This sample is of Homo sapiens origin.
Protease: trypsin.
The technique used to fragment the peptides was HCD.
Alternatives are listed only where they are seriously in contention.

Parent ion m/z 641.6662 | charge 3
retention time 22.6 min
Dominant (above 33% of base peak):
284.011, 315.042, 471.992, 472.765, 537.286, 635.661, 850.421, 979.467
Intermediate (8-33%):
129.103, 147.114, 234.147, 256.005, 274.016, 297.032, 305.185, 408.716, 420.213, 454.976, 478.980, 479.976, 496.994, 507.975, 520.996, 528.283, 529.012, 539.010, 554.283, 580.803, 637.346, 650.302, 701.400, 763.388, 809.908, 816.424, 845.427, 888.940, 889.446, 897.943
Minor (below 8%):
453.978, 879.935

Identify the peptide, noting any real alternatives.
1. RLSKSEDKESLTEDASK (very strong, 99%)

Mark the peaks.
  472.765 b8^2
  850.421 y8
  635.661 parent-18^3
  537.286 b9^2
  979.467 y9
  528.283 b9-18^2
  809.908 b14^2
  129.103 y1-18
  816.424 b7
  305.185 y3
  650.302 y6
  637.346 b11^2
  763.388 y7
  580.803 b10^2
  147.114 y1
  701.400 b6
  234.147 y2
  889.446 b16^2 iso1
  420.213 y4
  408.716 b7^2
  845.427 b15^2
  888.940 b16^2
  554.283 y10^2
  879.935 b16-18^2

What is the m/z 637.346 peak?
m/z 637.346 corresponds to b11^2, i.e. the first 11 residues (RLSKSEDKESL), charge 2+.